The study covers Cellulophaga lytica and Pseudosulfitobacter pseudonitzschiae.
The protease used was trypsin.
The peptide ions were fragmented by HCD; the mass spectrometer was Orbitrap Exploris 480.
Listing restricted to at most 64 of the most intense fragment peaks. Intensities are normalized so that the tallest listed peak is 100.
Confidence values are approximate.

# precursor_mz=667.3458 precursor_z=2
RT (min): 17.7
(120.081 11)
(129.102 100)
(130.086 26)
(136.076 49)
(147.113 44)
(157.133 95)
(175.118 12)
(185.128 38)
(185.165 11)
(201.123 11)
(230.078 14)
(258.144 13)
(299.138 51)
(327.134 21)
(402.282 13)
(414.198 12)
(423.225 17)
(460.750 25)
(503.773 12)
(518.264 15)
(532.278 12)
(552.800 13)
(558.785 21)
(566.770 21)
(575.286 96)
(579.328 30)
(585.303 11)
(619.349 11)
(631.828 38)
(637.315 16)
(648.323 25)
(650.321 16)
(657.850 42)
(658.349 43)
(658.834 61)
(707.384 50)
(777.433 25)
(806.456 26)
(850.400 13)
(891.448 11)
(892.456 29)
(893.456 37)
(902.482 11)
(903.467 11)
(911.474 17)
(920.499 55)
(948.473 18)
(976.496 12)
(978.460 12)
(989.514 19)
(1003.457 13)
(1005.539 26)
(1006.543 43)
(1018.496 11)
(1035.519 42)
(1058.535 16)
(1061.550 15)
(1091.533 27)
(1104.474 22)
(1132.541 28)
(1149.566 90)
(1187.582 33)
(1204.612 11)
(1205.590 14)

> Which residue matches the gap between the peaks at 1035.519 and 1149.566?
A residue mass of 114.043, that of asparagine (N), matches the observed gap of 114.047.

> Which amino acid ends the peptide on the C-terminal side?
K, that is, lysine.

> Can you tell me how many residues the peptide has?
Length: 11 residues.

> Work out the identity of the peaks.
m/z 147.113: y1
m/z 423.225: y3
m/z 579.328: y4
m/z 707.384: y5
m/z 806.456: y6
m/z 920.499: y7
m/z 460.750: y7++
m/z 1035.519: y8
m/z 518.264: y8++
m/z 1149.566: y9
m/z 575.286: y9++
m/z 631.828: y10++
m/z 185.128: b2
m/z 414.198: b4
m/z 911.474: b8
m/z 1058.535: b9
m/z 1187.582: b10
m/z 129.102: y1-H2O
m/z 130.086: y1-NH3
m/z 258.144: y2-H2O
m/z 902.482: y7-H2O
m/z 903.467: y7-NH3
m/z 1018.496: y8-NH3
m/z 1132.541: y9-NH3
m/z 566.770: y9-NH3++
m/z 893.456: b8-H2O
m/z 157.133: a2
m/z 658.349: prec-H2O++
m/z 658.834: prec-NH3++
m/z 230.078: int ND
m/z 120.081: immonium F

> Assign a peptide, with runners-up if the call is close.
ALNDNVQRFEK
Confidence in the match: firm, 99%